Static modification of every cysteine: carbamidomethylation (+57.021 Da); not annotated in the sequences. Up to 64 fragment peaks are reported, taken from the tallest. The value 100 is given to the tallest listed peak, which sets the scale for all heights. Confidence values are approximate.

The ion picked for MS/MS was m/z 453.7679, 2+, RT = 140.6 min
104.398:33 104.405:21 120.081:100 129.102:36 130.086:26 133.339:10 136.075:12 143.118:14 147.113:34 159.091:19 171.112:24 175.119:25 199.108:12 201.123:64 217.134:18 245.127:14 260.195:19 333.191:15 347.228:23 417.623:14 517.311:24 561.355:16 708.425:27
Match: TPFTISLK
Probability correct: 99%
Modifications: none
Formula: C43H71N9O12
Monoisotopic mass: 905.5222 Da
Bond coverage: 5 of 7
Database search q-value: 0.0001
Organism: Bordetella bronchiseptica
Measured neutral mass: 905.521 Da
Residues whose order the peaks leave open: T1-P2, T4-I5
Annotation: y1 at 147.113, y2 at 260.195, y3 at 347.228, y5 at 561.355, y6 at 708.425, b2 at 199.108, y1-H2O at 129.102, y1-NH3 at 130.086, a2 at 171.112, internal IS at 201.123, internal PF-CO at 217.134, internal PF at 245.127, imm F at 120.081

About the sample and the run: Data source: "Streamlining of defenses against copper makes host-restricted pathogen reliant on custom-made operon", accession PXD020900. The material is from Bordetella bronchiseptica. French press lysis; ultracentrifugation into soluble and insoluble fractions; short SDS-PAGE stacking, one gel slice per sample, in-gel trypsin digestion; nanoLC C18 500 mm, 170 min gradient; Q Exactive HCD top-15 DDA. Sample details: material: cells; medium: Stainer-Scholte medium. The digestion used trypsin. Tandem mass spectra were obtained on Q Exactive.